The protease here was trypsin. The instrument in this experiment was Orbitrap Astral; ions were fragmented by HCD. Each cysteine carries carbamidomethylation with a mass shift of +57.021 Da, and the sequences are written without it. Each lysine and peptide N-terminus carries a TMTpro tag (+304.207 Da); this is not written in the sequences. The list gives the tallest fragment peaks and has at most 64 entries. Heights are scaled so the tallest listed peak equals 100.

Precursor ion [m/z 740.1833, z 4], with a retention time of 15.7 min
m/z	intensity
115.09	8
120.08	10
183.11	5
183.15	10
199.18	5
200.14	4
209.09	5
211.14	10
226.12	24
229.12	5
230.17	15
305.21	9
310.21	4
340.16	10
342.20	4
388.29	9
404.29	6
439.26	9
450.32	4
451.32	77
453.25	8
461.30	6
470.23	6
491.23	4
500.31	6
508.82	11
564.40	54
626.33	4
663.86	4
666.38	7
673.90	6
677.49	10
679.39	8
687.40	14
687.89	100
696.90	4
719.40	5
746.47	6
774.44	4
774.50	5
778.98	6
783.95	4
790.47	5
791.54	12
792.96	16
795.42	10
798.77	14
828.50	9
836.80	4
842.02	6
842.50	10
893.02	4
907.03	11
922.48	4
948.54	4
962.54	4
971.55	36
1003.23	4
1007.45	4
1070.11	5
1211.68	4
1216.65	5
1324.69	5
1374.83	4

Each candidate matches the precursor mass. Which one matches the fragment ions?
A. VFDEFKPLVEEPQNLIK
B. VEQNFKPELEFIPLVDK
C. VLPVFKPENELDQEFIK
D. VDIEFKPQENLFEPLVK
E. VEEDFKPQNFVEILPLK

The peptide is VFDEFKPLVEEPQNLIK (A).

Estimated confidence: 99%
Peak labels:
b6^2: 687.89
y1: 451.32
y2: 564.40
b11^2: 971.55
PQ internal: 226.12
b8^2: 792.96
y9^2: 687.40
y4: 791.54
y6^2: 508.82
b10^2: 907.03
b9^2: 842.50
F immonium: 120.08
y3: 677.49
PL internal: 211.14
PQN internal: 340.16
b4: 795.42
PL-CO internal: 183.15
whole tag: 305.21
PLVE internal: 439.26
b6-NH3^2: 679.39
PQNL internal: 453.25
b3: 666.38
b1: 404.29
y6-NH3^2: 500.31
y4-NH3: 774.50
VE internal: 229.12
LVE internal: 342.20
b11-H2O^2: 962.54
b8-H2O^2: 783.95
PLV internal: 310.21